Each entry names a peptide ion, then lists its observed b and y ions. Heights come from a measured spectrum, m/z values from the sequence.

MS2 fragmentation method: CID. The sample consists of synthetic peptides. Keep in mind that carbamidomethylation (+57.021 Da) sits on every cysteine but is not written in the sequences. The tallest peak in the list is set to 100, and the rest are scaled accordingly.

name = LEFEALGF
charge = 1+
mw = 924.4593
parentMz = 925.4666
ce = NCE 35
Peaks
390.202  5% b3
407.229  2% y4
519.245  9% b4
536.271  4% y5
590.282  32% b5
683.340  1% y6
703.366  100% b6
760.388  69% b7

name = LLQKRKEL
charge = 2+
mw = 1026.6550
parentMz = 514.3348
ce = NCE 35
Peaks
227.175  7% b2
261.145  1% y2
337.221  1% y5^2
355.234  3% b3
384.266  25% b6^2
389.239  3% y3
401.251  23% y6^2
448.787  23% b7^2
457.793  100% y7^2
483.329  6% b4
545.341  10% y4
639.430  3% b5
673.436  18% y5
767.525  5% b6
801.494  21% y6
914.578  2% y7

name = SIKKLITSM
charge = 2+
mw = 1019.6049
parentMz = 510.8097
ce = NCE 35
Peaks
150.058  7% y1
201.123  15% b2
237.090  37% y2
329.218  3% b3
338.138  22% y3
346.704  2% y6^2
392.768  12% b7^2
410.752  77% y7^2
436.284  25% b8^2
451.222  8% y4
457.313  12% b4
467.294  14% y8^2
564.306  7% y5
570.397  20% b5
683.481  63% b6
692.401  37% y6
784.529  37% b7
820.496  100% y7
871.561  9% b8

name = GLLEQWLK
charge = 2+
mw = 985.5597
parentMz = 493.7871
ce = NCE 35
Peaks
147.113  22% y1
171.113  9% b2
260.197  25% y2
284.197  6% b3
408.734  6% y6^2
413.239  34% b4
446.276  81% y3
465.276  47% y7^2
541.298  50% b5
574.335  3% y4
727.377  22% b6
840.461  100% b7

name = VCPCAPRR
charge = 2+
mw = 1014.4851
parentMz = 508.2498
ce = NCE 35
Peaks
175.119  13% y1
260.106  14% b2
330.174  3% y5^2
331.220  2% y2
357.159  5% b3
378.700  100% y6^2
421.194  5% b7^2
428.273  13% y3
458.716  26% y7^2
499.310  94% y4
517.190  2% b4
588.227  6% b5
659.341  4% y5
756.393  37% y6
841.381  17% b7

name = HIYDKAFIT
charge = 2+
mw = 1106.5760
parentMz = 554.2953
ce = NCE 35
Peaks
233.150  5% y2
251.150  28% b2
329.171  4% b5^2
347.692  1% y6^2
364.690  2% b6^2
380.218  4% y3
414.214  5% b3
429.224  2% y7^2
438.224  22% b7^2
451.255  2% y4
485.766  7% y8^2
494.766  100% b8^2
529.241  6% b4
579.350  2% y5
657.336  4% b5
694.377  4% y6
728.373  5% b6
857.440  49% y7
875.441  7% b7
970.524  9% y8
988.525  2% b8

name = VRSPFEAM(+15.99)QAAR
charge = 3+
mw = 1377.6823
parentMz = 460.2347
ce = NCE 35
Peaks
175.119  9% y1
220.634  3% b4^2
223.130  5% y4^2
246.156  29% y2
256.177  9% b2
294.169  8% b5^2
296.647  35% y5^2
317.193  46% y3
332.166  68% y6^2
343.209  5% b3
358.690  33% b6^2
394.208  66% b7^2
396.687  10% y7^2
440.262  5% b4
445.252  100% y4
467.726  24% b8^2
518.748  3% y9^2
531.755  29% b9^2
562.264  11% y10^2
567.274  25% b10^2
587.330  25% b5
592.287  59% y5
602.793  27% b11^2
640.314  3% y11^2
663.324  31% y6
716.373  43% b6
787.410  23% b7
792.367  7% y7
934.445  3% b8